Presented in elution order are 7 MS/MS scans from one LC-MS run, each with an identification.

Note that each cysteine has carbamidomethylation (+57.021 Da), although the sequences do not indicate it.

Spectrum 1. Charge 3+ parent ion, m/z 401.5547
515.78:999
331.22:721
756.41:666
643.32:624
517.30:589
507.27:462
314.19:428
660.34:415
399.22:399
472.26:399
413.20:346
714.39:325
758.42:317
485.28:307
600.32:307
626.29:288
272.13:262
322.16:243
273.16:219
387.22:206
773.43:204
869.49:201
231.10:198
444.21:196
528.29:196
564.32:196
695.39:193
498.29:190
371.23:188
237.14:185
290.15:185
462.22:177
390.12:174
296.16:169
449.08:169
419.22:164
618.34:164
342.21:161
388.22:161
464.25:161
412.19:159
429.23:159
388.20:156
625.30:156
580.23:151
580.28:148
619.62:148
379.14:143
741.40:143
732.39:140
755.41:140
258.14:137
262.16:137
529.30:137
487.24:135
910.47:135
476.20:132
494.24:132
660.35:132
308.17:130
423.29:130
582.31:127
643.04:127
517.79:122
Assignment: TASGILDVDRR - 0.99
Formula: C49H87N17O18
Peak labels: 258.14 = internal SGI, 272.13 = internal DR, 273.16 = y4²⁺, 314.19 = y2-NH3, 322.16 = y5-NH3²⁺, 331.22 = y2, 371.23 = internal SGIL, 387.22 = y6²⁺, 399.22 = internal GILD, 429.23 = y3-NH3, 472.26 = y8²⁺, 507.27 = y9-NH3²⁺, 515.78 = y9²⁺, 528.29 = y4-NH3, 643.32 = y5-NH3, 660.34 = y5, 755.41 = y6-H2O, 756.41 = y6-NH3, 773.43 = y6, 869.49 = y7-NH3

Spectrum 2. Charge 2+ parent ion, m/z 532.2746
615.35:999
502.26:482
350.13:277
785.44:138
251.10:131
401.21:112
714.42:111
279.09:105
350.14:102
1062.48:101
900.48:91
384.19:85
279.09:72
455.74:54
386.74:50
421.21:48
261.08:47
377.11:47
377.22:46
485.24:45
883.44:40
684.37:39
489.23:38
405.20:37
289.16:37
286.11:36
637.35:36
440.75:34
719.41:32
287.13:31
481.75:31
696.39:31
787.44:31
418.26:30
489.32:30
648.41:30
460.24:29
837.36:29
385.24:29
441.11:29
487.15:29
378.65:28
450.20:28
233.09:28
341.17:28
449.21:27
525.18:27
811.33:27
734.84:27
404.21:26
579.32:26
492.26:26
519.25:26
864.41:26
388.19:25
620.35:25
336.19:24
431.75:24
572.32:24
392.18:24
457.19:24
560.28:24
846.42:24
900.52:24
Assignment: YDAVITPER - 0.99
Formula: C47H74N12O16
Peak labels: 251.10 = a2, 279.09 = b2, 287.13 = y2-NH3, 350.13 = b3, 384.19 = y3-NH3, 385.24 = internal AVIT, 401.21 = y3, 449.21 = b4, 485.24 = y4-NH3, 502.26 = y4, 615.35 = y5, 696.39 = y6-H2O, 714.42 = y6, 785.44 = y7, 883.44 = y8-NH3, 900.48 = y8

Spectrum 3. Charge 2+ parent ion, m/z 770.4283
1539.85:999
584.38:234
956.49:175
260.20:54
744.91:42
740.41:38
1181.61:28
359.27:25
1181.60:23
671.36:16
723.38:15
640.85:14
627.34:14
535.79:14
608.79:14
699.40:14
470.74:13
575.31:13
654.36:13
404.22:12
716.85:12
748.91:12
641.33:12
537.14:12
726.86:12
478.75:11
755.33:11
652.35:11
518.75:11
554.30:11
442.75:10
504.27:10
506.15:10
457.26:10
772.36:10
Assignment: ALRDQGVTDPQVLK - 0.90
Formula: C66H114N20O22
Peak labels: 260.20 = y2, 359.27 = y3, 478.75 = b9²⁺, 518.75 = b10-NH3²⁺, 584.38 = y5, 641.33 = b6, 699.40 = y6, 723.38 = b7-NH3, 740.41 = b7, 956.49 = b9, 1181.60 = b11, 1181.61 = y11-H2O, 1539.85 = p

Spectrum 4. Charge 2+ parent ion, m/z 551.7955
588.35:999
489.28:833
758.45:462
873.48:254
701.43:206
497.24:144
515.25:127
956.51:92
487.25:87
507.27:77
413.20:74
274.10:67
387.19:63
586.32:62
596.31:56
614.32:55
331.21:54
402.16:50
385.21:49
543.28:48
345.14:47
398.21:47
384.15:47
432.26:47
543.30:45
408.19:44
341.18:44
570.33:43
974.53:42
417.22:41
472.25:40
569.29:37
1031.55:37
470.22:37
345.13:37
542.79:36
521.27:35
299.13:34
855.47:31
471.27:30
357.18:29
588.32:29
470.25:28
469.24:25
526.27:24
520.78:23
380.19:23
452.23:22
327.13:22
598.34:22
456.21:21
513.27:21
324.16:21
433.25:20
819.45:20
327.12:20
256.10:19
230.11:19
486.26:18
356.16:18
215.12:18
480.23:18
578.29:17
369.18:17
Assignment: AGTDGLVGTVGR - 0.99
Formula: C45H79N15O17
Peak labels: 215.12 = y2-NH3, 230.11 = b3, 327.13 = b4-H2O, 331.21 = y3, 345.14 = b4, 384.15 = b5-H2O, 385.21 = internal DGLV, 387.19 = internal TDGL, 402.16 = b5, 432.26 = y4, 471.27 = y5-H2O, 472.25 = y5-NH3, 487.25 = a6, 489.28 = y5, 497.24 = b6-H2O, 507.27 = y11-H2O²⁺, 515.25 = b6, 542.79 = p-H2O²⁺, 543.28 = p-NH3²⁺, 570.33 = y6-H2O, 586.32 = a7, 588.35 = y6, 596.31 = b7-H2O, 614.32 = b7, 701.43 = y7, 758.45 = y8, 855.47 = y9-H2O, 873.48 = y9, 956.51 = y10-H2O, 974.53 = y10, 1031.55 = y11

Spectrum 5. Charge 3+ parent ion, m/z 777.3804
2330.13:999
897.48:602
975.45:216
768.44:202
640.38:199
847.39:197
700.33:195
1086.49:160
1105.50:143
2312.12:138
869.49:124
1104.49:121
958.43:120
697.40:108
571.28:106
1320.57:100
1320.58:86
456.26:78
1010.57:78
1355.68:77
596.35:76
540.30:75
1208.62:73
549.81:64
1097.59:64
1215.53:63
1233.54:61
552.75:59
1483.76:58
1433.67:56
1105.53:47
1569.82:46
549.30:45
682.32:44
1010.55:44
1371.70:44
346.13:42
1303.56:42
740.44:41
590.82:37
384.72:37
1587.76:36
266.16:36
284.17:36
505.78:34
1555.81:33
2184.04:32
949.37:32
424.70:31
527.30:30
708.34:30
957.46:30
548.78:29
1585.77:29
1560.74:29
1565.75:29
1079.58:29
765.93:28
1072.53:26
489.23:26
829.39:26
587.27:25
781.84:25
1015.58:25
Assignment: LREAGLGAELSEEQFEDTAHK - 0.99
Formula: C99H156N28O37
Peak labels: 266.16 = y2-H2O, 284.17 = y2, 346.13 = internal SEE, 384.72 = b8²⁺, 456.26 = y4, 505.78 = b10²⁺, 527.30 = b5, 540.30 = b11-H2O²⁺, 549.30 = b11²⁺, 552.75 = y9²⁺, 571.28 = y5, 640.38 = b6, 682.32 = y6-H2O, 697.40 = b7, 700.33 = y6, 708.34 = y12-H2O²⁺, 740.44 = a8, 768.44 = b8, 829.39 = y7-H2O, 847.39 = y7, 869.49 = a9, 897.48 = b9, 958.43 = y8-NH3, 975.45 = y8, 1010.55 = b10, 1079.58 = b11-H2O, 1086.49 = y9-H2O, 1097.59 = b11, 1104.49 = y9, 1105.50 = y9+i, 1208.62 = b12-H2O, 1215.53 = y10-H2O, 1233.54 = y10, 1320.57 = y11, 1355.68 = b13, 1433.67 = y12, 2184.04 = b20, 2330.13 = p

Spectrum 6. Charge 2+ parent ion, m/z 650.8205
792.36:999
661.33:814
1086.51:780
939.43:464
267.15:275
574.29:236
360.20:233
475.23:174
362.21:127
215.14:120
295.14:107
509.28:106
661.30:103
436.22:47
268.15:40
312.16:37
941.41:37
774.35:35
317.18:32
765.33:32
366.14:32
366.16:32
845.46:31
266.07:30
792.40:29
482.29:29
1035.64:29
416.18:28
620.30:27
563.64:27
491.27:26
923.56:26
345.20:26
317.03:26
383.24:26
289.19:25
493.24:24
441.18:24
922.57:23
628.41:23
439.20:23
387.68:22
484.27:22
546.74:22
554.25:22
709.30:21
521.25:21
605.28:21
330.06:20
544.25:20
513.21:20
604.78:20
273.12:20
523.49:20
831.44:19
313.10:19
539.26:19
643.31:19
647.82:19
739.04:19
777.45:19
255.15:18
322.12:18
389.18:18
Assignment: TIFFMSVDNAR - 0.99
Formula: C58H89N15O17S
Peak labels: 215.14 = b2, 267.15 = internal FF-CO, 295.14 = internal FF, 360.20 = y3, 362.21 = b3, 387.68 = y7-H2O²⁺, 475.23 = y4, 491.27 = b4-H2O, 509.28 = b4, 574.29 = y5, 643.31 = y6-H2O, 661.33 = y6, 774.35 = y7-H2O, 792.36 = y7, 939.43 = y8, 1086.51 = y9

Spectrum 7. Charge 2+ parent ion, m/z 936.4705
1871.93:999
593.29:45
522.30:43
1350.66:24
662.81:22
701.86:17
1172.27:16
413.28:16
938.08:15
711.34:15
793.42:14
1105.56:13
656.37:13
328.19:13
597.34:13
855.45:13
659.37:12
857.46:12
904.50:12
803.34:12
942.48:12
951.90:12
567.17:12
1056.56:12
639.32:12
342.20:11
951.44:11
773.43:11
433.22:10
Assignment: FREQVIEDFADAYLR - 0.90
Formula: C85H126N22O26
Peak labels: 433.22 = b3, 522.30 = y4, 711.34 = b12²⁺, 773.43 = b6, 855.45 = y7, 1871.93 = p

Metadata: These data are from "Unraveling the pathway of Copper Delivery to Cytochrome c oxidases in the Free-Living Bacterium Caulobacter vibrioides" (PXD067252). The sample was taken from Caulobacter vibrioides NA1000. Sample details: strain: NA1000; material: whole cells. The enzyme used for digestion was trypsin. The mass spectrometer used for acquisition was timsTOF Pro.